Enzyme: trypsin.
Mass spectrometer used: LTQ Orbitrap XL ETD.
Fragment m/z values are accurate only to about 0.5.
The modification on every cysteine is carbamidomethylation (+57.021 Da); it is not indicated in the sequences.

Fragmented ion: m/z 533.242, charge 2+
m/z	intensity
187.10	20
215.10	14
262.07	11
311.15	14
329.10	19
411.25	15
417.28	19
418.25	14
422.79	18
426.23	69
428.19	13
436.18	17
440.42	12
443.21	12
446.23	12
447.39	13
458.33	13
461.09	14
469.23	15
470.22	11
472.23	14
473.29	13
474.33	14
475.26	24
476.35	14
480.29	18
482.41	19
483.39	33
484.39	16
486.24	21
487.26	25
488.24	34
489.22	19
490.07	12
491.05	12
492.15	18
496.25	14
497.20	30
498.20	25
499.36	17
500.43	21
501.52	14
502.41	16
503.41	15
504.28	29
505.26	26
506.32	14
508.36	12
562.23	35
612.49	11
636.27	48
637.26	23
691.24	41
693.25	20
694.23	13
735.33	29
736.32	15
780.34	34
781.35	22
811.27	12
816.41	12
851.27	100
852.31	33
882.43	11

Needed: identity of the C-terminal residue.
Arginine, symbol R.

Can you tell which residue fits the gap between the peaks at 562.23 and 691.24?
Difference 129.01, in line with glutamate (E) (residue mass 129.04).

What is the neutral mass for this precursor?
Mass (neutral) 1064.469 Da, computed as (m/z − 1.00728) × 2.

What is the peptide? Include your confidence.
TLCESGWGR - 0.99

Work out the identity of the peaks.
187.10 a2, 215.10 b2, 426.23 y7 2+, 475.26 y4, 562.23 y5, 691.24 y6, 851.27 y7, 852.31 y7 iso1